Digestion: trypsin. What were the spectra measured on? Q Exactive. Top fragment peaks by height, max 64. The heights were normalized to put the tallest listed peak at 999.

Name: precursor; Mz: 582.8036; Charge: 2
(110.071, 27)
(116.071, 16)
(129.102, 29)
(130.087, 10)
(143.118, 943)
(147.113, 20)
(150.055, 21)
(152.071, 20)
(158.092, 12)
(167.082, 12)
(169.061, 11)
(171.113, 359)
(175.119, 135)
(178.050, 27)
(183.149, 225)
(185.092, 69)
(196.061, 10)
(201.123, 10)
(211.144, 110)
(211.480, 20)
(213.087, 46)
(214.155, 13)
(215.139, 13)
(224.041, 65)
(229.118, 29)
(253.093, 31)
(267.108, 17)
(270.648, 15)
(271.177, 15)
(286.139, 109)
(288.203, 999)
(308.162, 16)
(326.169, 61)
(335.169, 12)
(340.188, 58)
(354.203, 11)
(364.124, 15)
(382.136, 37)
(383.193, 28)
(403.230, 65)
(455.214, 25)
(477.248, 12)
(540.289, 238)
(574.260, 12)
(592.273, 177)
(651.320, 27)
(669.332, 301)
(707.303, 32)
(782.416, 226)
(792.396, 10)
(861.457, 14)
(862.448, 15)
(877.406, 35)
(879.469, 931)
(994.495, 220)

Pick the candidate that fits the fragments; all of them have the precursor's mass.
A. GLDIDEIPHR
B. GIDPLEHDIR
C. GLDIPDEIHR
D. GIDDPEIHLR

Answer: B

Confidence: 99%
Matched peaks: 288.203 is y2 | 143.118 is a2 | 879.469 is y7 | 171.113 is b2 | 669.332 is y5 | 540.289 is y4 | 782.416 is y6 | 183.149 is int(PL-CO) | 994.495 is y8 | 592.273 is int(PLEHD) | 175.119 is y1 | 211.144 is int(PL) | 286.139 is b3 | 185.092 is int(DP-CO) | 403.230 is y3 | 326.169 is int(IDP) | 340.188 is int(PLE) | 213.087 is int(DP) | 382.136 is int(EHD) | 877.406 is b8 | 253.093 is int(HD) | 229.118 is int(ID) | 383.193 is b4 | 110.071 is Imm-H | 651.320 is y5-H2O | 455.214 is int(DPLE) | 267.108 is int(EH) | 862.448 is y7-NH3 | 364.124 is int(EHD-H2O) | 271.177 is y2-NH3 | 861.457 is y7-H2O | 335.169 is y5 2+ | 477.248 is int(PLEH) | 158.092 is y1-NH3 | 201.123 is int(ID-CO)